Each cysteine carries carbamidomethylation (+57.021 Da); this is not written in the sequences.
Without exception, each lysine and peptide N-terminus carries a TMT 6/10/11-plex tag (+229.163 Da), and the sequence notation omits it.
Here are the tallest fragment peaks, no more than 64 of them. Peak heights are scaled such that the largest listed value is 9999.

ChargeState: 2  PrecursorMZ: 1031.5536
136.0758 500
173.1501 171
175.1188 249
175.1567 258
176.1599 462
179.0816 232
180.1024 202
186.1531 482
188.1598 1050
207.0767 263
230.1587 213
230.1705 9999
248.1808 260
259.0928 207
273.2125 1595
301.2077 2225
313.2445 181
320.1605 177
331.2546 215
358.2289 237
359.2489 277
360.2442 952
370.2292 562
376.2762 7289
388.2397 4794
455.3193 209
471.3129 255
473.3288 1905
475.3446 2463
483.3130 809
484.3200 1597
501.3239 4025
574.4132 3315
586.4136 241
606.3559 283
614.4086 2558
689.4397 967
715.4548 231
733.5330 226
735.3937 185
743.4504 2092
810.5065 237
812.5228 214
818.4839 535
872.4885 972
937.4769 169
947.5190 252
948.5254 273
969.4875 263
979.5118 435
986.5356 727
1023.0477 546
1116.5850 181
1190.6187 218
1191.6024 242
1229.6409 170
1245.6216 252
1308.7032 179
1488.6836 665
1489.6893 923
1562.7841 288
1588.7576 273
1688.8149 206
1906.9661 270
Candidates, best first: {"ASILEENEEEDVVK": "secure, 99%"}
Formula: C83[13C]8H150N18[15N]2O33 | Calculated mass: 2061.0883 Da | Intensity explained: 82% | Bonds covered: 13 of 13 | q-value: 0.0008 | Protein match: GRIP and coiled-coil domain-containing protein 2 (Gcc2, Q8CHG3) | Taxon: Mus musculus | Neutral mass: 2061.093 Da
Peak assignments: cleaved tag (230.1705) | y_1 (376.2762) | b_2 (388.2397) | b_3 (501.3239) | y_3 (574.4132) | b_4 (614.4086) | y_2 (475.3446) | b_1 (301.2077) | b_5 (743.4504) | a_3 (473.3288) | a_1 (273.2125) | b_6 (872.4885) | y_4 (689.4397) | a_2 (360.2442) | b_11 isotope (1489.6893) | b_3-H2O (483.3130) | b_7 (986.5356) | b_11 (1488.6836) | b_2-H2O (370.2292) | precursor-NH3++ (1023.0477) | y_5 (818.4839) | y_1-NH3 (359.2489) | y_6 isotope (948.5254) | y_6 (947.5190) | a_4 (586.4136) | a_5 (715.4548) | y_8 (1190.6187) | internal-EE (259.0928)

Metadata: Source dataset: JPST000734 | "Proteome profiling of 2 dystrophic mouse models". Species sampled: Mus musculus. Conditions of this sample: strain: C57BL/6 background; material: tibialis anterior muscle; health: mixed: healthy and Duchenne muscular dystrophy models; multiplexed genotypes: wild type, mdx, mdx52 (3 mice each); fraction: IEF fraction 14. Protease: trypsin. How were the spectra acquired? On Q Exactive, using HCD.